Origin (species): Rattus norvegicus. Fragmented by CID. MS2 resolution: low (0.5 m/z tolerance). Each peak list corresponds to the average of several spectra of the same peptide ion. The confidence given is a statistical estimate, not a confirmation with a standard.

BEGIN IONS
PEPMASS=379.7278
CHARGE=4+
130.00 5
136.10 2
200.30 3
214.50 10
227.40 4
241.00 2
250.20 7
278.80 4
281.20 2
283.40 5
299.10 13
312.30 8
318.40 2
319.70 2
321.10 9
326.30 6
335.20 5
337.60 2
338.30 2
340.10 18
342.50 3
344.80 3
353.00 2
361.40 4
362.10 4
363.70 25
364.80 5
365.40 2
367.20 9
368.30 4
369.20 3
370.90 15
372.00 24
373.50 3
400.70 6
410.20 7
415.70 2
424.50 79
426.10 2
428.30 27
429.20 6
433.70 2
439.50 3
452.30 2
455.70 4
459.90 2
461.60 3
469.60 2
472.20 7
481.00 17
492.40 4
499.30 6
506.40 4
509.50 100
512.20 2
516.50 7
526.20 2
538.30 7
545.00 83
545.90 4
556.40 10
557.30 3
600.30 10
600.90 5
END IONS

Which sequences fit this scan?
KAVEAGLNVKPYVK
How sure: confident, 99%
Lower-ranked matches: none found

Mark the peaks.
{"509.50": "y9^2+", "545.00": "y10^2+", "424.50": "y7^2+", "428.30": "b4", "363.70": "y10^3+", "340.10": "y9^3+", "481.00": "y8^2+", "299.10": "b3", "556.40": "b6", "367.20": "y6^2+", "321.10": "y8^3+", "499.30": "b5", "429.20": "b4 13C", "506.40": "y4", "200.30": "b2", "557.30": "b6 13C", "136.10": "immonium Y"}

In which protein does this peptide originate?
Cytoplasmic aconitate hydratase (Aco1, Q63270), residues 455 to 468.